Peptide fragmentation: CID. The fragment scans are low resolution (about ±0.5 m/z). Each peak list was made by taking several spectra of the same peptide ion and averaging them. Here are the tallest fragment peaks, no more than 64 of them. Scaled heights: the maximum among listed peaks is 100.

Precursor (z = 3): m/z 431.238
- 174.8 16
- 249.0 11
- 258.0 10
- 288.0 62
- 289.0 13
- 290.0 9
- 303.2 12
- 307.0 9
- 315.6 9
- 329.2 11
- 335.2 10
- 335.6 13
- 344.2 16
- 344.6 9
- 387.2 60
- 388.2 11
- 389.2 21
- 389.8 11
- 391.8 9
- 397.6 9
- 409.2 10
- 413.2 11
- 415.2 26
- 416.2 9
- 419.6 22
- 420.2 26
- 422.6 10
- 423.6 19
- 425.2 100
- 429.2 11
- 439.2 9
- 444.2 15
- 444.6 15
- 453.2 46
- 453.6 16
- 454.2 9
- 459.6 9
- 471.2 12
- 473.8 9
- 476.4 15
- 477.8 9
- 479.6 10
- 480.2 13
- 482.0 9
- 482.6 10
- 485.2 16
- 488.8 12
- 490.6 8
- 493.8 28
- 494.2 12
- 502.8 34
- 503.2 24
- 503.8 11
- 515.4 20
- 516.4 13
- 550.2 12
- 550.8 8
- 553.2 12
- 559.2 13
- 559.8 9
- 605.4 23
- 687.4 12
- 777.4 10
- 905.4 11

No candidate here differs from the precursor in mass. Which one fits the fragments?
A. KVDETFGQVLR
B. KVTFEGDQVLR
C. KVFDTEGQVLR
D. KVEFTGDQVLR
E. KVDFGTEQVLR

B - KVTFEGDQVLR. Matched b and y ions per candidate: 11 for A, 20 for B, 13 for C, 17 for D and 12 for E.

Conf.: 99%
Peaks accounted for: [(288.0, "y2"), (387.2, "y3"), (515.4, "y4"), (315.6, "y5++"), (687.4, "y6"), (344.2, "y6++"), (329.2, "b3"), (476.4, "b4"), (605.4, "b5"), (303.2, "b5++"), (777.4, "b7"), (389.2, "b7++"), (905.4, "b8"), (453.2, "b8++"), (502.8, "b9++"), (559.2, "b10++"), (425.2, "precursor-H2O+++"), (388.2, "y3 isotope")]